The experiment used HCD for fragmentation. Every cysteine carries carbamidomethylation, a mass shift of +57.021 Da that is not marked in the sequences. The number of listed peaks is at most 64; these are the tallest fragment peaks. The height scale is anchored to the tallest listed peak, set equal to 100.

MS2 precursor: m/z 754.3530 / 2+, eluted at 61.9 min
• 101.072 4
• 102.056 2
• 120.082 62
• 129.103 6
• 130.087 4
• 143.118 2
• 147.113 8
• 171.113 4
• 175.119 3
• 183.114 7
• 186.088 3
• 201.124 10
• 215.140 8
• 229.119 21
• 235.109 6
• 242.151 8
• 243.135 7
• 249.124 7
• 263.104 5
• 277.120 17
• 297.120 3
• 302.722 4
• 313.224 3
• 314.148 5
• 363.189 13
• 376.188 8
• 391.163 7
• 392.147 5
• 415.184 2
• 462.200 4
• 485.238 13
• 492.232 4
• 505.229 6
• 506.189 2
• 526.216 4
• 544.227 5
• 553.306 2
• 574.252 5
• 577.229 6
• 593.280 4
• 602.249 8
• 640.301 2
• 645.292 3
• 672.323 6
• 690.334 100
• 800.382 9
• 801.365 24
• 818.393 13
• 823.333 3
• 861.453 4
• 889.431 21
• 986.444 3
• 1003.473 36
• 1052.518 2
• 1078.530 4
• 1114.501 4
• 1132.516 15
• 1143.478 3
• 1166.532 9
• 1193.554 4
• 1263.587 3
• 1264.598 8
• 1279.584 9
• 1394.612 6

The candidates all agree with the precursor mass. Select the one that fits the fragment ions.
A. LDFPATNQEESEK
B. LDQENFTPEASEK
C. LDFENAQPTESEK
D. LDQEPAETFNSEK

Option C, LDFENAQPTESEK.

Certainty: near certain, 99%
Identified fragments: 690.334 is y6; 120.082 is imm(F); 1003.473 is y9; 801.365 is y7-NH3; 229.119 is b2; 889.431 is y8; 277.120 is int(FE); 1132.516 is y10; 818.393 is y7; 363.189 is y3; 201.124 is a2; 800.382 is y7-H2O; 1279.584 is y11; 376.188 is b3; 147.113 is y1; 602.249 is b5-NH3; 249.124 is int(FE-CO); 391.163 is int(FEN); 672.323 is y6-H2O; 1394.612 is y12; 129.103 is y1-H2O; 505.229 is b4; 235.109 is int(DF-CO); 544.227 is int(PTESE); 314.148 is int(NAQ); 392.147 is int(DFE); 263.104 is int(DF); 492.232 is y4; 1114.501 is y10-H2O; 593.280 is y5; 462.200 is int(FENA); 101.072 is imm(Q); 130.087 is y1-NH3; 986.444 is y9-NH3; 186.088 is int(NA); 640.301 is y11(2+); 506.189 is int(DFEN); 102.056 is imm(E); 415.184 is int(PTES)